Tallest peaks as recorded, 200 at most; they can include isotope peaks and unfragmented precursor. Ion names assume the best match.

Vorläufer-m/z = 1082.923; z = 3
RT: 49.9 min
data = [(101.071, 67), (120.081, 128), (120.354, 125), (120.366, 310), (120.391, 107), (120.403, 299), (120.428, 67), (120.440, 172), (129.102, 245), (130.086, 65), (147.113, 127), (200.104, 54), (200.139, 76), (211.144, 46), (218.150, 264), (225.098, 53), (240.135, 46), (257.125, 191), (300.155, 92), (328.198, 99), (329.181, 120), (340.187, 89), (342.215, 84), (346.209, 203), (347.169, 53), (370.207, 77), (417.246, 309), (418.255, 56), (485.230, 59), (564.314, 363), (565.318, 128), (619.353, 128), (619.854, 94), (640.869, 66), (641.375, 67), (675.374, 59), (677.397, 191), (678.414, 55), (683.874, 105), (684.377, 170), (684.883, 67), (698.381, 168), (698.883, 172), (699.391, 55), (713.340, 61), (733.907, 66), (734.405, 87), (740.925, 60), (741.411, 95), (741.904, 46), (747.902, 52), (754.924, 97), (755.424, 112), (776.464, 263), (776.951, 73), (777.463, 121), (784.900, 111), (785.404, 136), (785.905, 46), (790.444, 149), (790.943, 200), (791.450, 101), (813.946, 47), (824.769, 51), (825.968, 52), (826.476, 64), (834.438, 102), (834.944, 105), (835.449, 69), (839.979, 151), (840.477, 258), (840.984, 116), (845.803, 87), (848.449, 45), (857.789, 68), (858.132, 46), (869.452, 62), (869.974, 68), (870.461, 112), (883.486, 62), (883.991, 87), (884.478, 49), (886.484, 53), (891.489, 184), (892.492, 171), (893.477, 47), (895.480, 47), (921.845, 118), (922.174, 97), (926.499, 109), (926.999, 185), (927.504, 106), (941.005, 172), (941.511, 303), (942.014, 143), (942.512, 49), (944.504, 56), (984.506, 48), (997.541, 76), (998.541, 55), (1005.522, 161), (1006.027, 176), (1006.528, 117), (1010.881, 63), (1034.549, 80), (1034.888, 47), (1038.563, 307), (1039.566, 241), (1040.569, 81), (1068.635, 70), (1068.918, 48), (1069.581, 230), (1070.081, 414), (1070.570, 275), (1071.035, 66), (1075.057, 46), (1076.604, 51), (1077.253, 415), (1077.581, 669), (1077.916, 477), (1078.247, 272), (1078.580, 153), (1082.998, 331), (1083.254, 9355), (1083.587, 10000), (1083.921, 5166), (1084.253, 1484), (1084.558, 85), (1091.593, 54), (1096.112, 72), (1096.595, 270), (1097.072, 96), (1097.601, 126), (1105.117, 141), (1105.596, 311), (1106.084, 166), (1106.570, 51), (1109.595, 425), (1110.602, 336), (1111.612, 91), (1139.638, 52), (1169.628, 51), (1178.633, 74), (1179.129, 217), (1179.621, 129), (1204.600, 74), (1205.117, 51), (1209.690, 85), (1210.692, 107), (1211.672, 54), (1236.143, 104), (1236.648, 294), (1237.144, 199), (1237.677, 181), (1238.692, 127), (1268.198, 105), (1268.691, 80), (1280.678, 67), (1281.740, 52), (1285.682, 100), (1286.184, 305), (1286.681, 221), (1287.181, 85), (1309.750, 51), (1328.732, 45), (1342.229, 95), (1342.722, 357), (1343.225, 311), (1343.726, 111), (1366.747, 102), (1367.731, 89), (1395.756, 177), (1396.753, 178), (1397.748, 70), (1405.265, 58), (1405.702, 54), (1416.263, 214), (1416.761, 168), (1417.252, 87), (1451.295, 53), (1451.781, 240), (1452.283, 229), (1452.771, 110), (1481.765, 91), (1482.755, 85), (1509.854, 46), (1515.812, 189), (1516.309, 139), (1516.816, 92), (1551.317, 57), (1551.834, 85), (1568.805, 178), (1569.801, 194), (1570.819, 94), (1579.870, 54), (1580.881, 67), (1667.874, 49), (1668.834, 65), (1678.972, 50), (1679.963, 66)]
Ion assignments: 101.071 immonium Q | 120.081 immonium F | 129.102 y1-H2O | 130.086 y1-NH3 | 147.113 y1 | 200.104 internal-AQ | 200.139 y2-H2O | 218.150 y2 | 257.125 b3 | 300.155 internal-LAD | 328.198 y3-H2O | 329.181 y3-NH3 | 342.215 a4 | 346.209 y3 | 347.169 internal-FAQ | 370.207 b4 | 417.246 y4 | 485.230 b5 | 564.314 y5 | 565.318 y5 M+1 | 619.353 y11++ | 619.854 y11++ M+1 | 640.869 b12++ | 641.375 b12++ M+1 | 677.397 y6 | 683.874 y12++ | 684.377 y12++ M+1 | 684.883 y12++ M+2 | 698.381 b13++ | 698.883 b13++ M+1 | 699.391 b13++ M+2 | 713.340 b7 | 754.924 b14++ | 755.424 b14++ M+1 | 776.464 y7 | 777.463 y7 M+1 | 784.900 y14++ | 785.404 y14++ M+1 | 785.905 y14++ M+2 | 790.444 b15++ | 790.943 b15++ M+1 | 791.450 b15++ M+2 | 834.438 y15++ | 834.944 y15++ M+1 | 835.449 y15++ M+2 | 839.979 b16++ | 840.477 b16++ M+1 | 840.984 b16++ M+2 | 869.452 b8 | 883.486 b17++ | 883.991 b17++ M+1 | 891.489 y8 | 892.492 y8 M+1 | 926.499 y17++ | 926.999 y17++ M+1 | 927.504 y17++ M+2 | 941.005 b18++ | 941.511 b18++ M+1 | 942.014 b18++ M+2 | 942.512 b18++ M+3 | 997.541 b9 | 998.541 b9 M+1 | 1005.522 b19++ | 1006.027 b19++ M+1 | 1006.528 b19++ M+2 | 1038.563 y9 | 1039.566 y9 M+1 | 1040.569 y9 M+2 | 1069.581 b20++ | 1070.081 b20++ M+1 | 1077.253 prec-NH3+++ | 1077.581 prec-NH3+++ M+1 | 1077.916 prec-NH3+++ M+2 | 1078.247 prec-NH3+++ M+3 | 1091.593 y10-H2O | 1096.595 b10 | 1097.601 b10 M+1 | 1109.595 y10 | 1110.602 y10 M+1 | 1111.612 y10 M+2 | 1169.628 b22-H2O++ | 1178.633 b22++ | 1209.690 b11 | 1210.692 b11 M+1 | 1236.143 b23++ | 1236.648 b23++ M+1 | 1237.144 b23++ M+2 | 1237.677 y11 | 1285.682 b24++ | 1342.229 b25++ | 1366.747 y12 | 1395.756 b13 | 1396.753 b13 M+1 | 1397.748 b13 M+2 | 1451.295 b27++ | 1481.765 y13 | 1568.805 y14 | 1569.801 y14 M+1 | 1579.870 b15 | 1580.881 b15 M+1 | 1667.874 y15 | 1678.972 b16 | 1679.963 b16 M+1
Top candidate: AANIDLDRKVLADLAVSDEKAFDVIFAQAK, near certain, 99%
Matched intensity: 30% | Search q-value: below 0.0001 | Protein match: Large ribosomal subunit protein bL20 (rplT, B2ULJ1) | Observed mass: 3245.747 Da | Order taken from the database: A1-N3, L6-D7

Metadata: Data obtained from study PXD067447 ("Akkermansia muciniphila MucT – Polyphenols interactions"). The sample was obtained from Akkermansia muciniphila ATCC BAA-835. Conditions of this sample: strain: MucT (ATCC BAA-835); material: cells; medium: basal medium; treatment: vehicle control; time: 21 h. Enzymatic digestion was performed using trypsin. MS/MS on Orbitrap Exploris 480, fragmentation by HCD.